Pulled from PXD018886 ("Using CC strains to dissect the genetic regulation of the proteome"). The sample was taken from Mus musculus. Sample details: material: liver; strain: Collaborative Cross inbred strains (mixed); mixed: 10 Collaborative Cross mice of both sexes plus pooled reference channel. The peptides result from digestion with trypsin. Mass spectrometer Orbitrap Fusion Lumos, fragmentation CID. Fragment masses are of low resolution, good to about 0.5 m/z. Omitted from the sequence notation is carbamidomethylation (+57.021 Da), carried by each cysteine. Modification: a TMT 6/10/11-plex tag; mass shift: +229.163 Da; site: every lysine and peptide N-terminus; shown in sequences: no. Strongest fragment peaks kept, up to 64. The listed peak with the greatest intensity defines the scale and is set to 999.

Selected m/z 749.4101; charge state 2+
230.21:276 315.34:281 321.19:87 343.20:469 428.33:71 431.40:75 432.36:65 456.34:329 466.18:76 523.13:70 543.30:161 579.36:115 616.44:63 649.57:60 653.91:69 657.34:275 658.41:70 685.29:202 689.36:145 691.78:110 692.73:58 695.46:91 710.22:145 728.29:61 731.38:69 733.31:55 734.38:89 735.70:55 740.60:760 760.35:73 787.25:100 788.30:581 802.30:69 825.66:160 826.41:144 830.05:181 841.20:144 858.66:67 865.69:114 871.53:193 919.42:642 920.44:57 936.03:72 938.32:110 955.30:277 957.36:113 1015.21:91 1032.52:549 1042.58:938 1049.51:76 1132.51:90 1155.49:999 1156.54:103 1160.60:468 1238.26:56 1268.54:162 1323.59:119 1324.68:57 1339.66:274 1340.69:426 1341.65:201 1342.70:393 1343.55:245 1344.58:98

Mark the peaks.
| m/z | ion |
|---|---|
| 466.18 | y3 +QYR |
| 579.36 | y4 +L |
| 710.22 | y5 +M |
| 841.20 | y6 +M |
| 955.30 | y7 +N |
| 1042.58 | y8 +S |
| 1155.49 | y9 +L |
| 343.20 | b1 +L |
| 456.34 | b2 +L |
| 543.30 | b3 +S |
| 657.34 | b4 +N |
| 788.30 | b5 +M |
| 919.42 | b6 +M |
| 1032.52 | b7 +L |
| 1160.60 | b8 +Q |
| 1323.59 | b9 +Y |
| 321.19 | y2-17 |
| 938.32 | y7-17 |
| 315.34 | a1 |
| 428.33 | a2 |
| 760.35 | a5 |
| 740.60 | parent-18(2+) |
| 658.41 | b4 M+1 |
| 920.44 | b6 M+1 |
| 1156.54 | y9 M+1 |
| 1324.68 | b9 M+1 |

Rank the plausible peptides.
- LLSNMMLQYR (prob. 99%)